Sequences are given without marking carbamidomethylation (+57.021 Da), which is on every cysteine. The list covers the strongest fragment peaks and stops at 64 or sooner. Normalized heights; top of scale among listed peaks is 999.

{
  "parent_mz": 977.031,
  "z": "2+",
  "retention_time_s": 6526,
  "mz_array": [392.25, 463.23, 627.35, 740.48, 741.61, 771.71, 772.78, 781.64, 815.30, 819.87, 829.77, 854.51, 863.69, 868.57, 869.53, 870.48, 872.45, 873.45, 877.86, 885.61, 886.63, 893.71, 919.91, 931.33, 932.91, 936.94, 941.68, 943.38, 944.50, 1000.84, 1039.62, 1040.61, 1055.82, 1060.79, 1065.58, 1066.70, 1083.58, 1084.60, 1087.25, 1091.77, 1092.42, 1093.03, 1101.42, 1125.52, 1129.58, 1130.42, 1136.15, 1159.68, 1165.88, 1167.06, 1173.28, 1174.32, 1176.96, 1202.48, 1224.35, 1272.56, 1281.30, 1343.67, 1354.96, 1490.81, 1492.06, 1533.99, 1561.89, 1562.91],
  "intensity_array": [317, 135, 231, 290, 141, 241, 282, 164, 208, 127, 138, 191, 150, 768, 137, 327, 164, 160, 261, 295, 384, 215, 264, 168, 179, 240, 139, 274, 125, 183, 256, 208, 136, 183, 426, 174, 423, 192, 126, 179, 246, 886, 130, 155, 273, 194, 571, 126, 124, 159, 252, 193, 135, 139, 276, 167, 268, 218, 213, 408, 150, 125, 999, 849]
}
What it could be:
1) DLIERIKNTPYFAPIY (confidence 99%)
Mods: none
Molecular formula: C93H141N21O25
Explained intensity: 40%
Protein: Adenylosuccinate lyase (ade8, O60105)
Location: 419-434
Organism: Schizosaccharomyces pombe
Precursor neutral mass: 1952.047 Da
Interpreted peaks:
* 392.25 = y3
* 463.23 = y4
* 870.48 = y7
* 627.35 = b5
* 740.48 = b6
* 868.57 = b7
* 1083.58 = b9
* 1343.67 = b11
* 1490.81 = b12
* 1561.89 = b13
* 781.64 = b13^2
* 886.63 = b15^2
* 1065.58 = b9-H2O
* 741.61 = b6 M+1
* 869.53 = b7 M+1
* 1066.70 = b9-H2O M+1
* 1084.60 = b9 M+1
* 1562.91 = b13 M+1

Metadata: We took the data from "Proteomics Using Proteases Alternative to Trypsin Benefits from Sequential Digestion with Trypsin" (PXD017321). Taxon: Schizosaccharomyces pombe OY26. Experimental condition: strain: oy26; material: whole cell lysate; extract: in-gel digest with AspN. For digestion, Asp-N was used. Fragment spectra were generated by CID and measured on LTQ Orbitrap Elite. Fragment masses are of low resolution, good to about 0.5 m/z.